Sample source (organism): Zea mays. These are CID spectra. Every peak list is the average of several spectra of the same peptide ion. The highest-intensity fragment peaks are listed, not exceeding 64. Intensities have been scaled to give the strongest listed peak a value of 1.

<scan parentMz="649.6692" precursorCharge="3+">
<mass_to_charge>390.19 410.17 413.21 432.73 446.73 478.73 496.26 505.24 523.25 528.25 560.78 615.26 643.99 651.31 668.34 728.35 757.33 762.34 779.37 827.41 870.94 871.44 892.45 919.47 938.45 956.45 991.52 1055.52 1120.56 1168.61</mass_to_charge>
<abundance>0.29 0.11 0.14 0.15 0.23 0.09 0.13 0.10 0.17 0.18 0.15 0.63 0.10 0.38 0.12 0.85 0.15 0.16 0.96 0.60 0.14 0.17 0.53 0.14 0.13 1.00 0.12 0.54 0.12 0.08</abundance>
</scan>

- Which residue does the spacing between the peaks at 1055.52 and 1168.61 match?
  Between the peaks lies a gap of 113.09, matching leucine or isoleucine (L/I), for which the residue mass is 113.08.

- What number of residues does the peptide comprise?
  Number of residues: 17.

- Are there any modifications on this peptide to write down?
  No.

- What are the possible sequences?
  - ANHSIQQIVEVISDHEK	99%

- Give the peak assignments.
  b7^2	390.19
b4	410.17
y3	413.21
b8^2	446.73
y8^2	478.73
b9^2	496.26
b5-18	505.24
b5	523.25
b10^2	560.78
y5	615.26
parent-17^3	643.99
b6	651.31
y6	728.35
b7-17	762.34
b7	779.37
y7	827.41
b8	892.45
y8	956.45
b9	991.52
y9	1055.52
b10	1120.56
y10	1168.61

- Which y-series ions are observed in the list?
  y3, y5, y6, y7, y8, y9 and y10.

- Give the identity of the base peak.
  The annotation at m/z 956.45 is y8, which stands for the last 8 residues (EVISDHEK), charge 1+.